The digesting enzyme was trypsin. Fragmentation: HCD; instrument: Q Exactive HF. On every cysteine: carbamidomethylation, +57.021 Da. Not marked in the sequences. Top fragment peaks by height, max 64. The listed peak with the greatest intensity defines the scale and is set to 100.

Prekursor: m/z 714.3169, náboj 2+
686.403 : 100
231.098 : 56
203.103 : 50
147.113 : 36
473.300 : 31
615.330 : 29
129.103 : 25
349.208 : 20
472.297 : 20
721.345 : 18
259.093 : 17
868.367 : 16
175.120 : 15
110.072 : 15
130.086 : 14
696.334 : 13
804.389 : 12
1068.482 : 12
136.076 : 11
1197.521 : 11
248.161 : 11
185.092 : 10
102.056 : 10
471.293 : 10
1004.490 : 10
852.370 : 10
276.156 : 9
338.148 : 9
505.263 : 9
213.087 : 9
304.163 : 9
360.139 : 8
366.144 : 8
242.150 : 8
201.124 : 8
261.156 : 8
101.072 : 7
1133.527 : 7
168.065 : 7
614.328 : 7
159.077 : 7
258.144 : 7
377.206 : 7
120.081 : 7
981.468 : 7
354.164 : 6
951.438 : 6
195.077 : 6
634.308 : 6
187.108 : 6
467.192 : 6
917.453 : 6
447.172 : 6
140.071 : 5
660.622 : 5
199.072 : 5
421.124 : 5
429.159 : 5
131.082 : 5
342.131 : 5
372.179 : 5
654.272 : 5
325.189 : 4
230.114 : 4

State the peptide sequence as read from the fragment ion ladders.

For precursor m/z 714.3169 and charge 2+: neutral mass 1426.619 Da.

Starting from water plus a proton (19.018), the y series reads from the C-terminus:
y1 147.113: +128.095 = K
y2 276.156: +129.043 = E
y3 377.206: +101.050 = T
y4 505.263: +128.057 = Q
y5 634.308: +129.045 = E
y6 721.345: +87.037 = S
y7 868.367: +147.022 = M(+15.99)
y8 981.468: +113.101 = L/I
y9 1068.482: +87.014 = S
y10 1197.521: +129.039 = E
What remains between the final y ion and the whole peptide (MH+)? 230.11 = tentatively E + T, or M + V, order unknown

Take a proton (1.007) as the start and read the b series from the N-terminus:
b2 231.098: +230.091 = tentatively E + T, or M + V, order unknown
b3 360.139: +129.041 = E
b4 447.172: +87.033 = S

Putting the steps together: [230.091]ESLM(ox)SEQTEK. This is not a full sequence. I and L are not distinguished.

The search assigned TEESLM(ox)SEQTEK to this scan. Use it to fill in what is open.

230.091 Da is TE, whose residues add up to 230.090.
Calculated mass 1426.613 Da; observed 1426.619 Da.

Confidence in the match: very strong, 99%
Explained peaks:
101.072 Q immonium
102.056 E immonium
129.103 y1-H2O
130.086 y1-NH3
147.113 y1
203.103 a2
213.087 b2-H2O
231.098 b2
258.144 y2-H2O
276.156 y2
342.131 b3-H2O
360.139 b3
377.206 y3
429.159 b4-H2O
447.172 b4
505.263 y4
634.308 y5
721.345 y6
868.367 y7
917.453 y8-CH4SO
981.468 y8
1004.490 y9-CH4SO
1068.482 y9
1133.527 y10-CH4SO
1197.521 y10